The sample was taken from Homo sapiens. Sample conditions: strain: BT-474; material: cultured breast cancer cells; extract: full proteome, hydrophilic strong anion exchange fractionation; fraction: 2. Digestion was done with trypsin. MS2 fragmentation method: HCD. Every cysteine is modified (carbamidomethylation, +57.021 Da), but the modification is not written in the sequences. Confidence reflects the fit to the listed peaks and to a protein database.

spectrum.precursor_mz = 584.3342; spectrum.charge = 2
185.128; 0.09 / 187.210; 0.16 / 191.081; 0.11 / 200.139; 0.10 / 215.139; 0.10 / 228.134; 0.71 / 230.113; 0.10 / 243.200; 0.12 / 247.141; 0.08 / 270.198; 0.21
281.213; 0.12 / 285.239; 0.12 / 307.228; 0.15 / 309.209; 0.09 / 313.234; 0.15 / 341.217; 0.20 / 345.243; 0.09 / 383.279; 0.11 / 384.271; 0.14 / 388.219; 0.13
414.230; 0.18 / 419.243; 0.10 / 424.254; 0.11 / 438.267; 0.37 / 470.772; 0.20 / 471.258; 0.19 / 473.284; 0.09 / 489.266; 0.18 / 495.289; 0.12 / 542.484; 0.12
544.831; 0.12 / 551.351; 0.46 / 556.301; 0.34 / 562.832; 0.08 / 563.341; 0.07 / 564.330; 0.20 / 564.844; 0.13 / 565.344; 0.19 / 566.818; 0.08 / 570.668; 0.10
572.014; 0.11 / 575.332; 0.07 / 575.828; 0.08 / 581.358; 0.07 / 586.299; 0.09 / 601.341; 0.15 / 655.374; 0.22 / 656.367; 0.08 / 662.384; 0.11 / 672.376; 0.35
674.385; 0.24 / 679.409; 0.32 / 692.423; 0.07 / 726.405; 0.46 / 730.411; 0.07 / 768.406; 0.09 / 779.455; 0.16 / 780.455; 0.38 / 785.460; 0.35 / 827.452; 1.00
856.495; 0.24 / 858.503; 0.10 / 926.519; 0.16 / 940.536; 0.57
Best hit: (+43.01)-AILTAVHMIR (very strong, 99%)
PTMs: carbamylation on the N-terminus
Calculated mass: 1166.6594 Da
Error: -4.8 ppm
Species: Homo sapiens
Residues whose order the peaks leave open: A1-I2, M8-R10
Peak annotations: 419.243 is y3+ | 556.301 is y4+ | 655.374 is y5+ | 726.405 is y6+ | 827.452 is y7+ | 414.230 is y7++ | 940.536 is y8+ | 470.772 is y8++ | 228.134 is b2+ | 341.217 is b3+ | 424.254 is b4-H2O+ | 495.289 is b5-H2O+ | 200.139 is a2+ | 575.332 is prec-H2O++